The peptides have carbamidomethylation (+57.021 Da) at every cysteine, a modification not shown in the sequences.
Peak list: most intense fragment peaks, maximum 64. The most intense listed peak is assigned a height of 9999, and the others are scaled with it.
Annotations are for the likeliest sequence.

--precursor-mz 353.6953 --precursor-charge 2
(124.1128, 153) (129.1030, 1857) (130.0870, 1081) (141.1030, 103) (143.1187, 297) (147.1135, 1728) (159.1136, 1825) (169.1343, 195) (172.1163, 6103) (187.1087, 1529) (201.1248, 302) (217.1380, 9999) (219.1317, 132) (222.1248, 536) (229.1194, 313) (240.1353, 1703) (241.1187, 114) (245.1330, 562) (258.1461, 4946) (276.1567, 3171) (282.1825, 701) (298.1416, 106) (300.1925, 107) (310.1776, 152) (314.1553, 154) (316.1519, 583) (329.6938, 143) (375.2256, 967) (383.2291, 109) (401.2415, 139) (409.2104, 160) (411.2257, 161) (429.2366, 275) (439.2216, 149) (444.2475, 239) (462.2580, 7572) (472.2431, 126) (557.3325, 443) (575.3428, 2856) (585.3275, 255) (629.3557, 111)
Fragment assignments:
147.11 → y1 +K
276.16 → y2 +E
375.23 → y3 +V
462.26 → y4 +S
575.34 → y5 +I
245.13 → b2 +MI
129.10 → y1-H2O
130.09 → y1-NH3
258.15 → y2-H2O
444.25 → y4-H2O
557.33 → y5-H2O
314.16 → b3-H2O
217.14 → a2
159.11 → internal SV-CO
187.11 → internal SV
201.12 → internal IS
229.12 → internal VE
282.18 → internal ISV-H2O
298.14 → internal SVE-H2O
300.19 → internal ISV
316.15 → internal SVE
429.24 → internal ISVE
Best candidate: MISVEK
How sure: likely
Other candidates: MLSVEK (unlikely)
The I/L forms fit the peaks equally well.

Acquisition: This one is from Homo sapiens. Enzyme used for proteolysis: trypsin. Precursors were fragmented using HCD.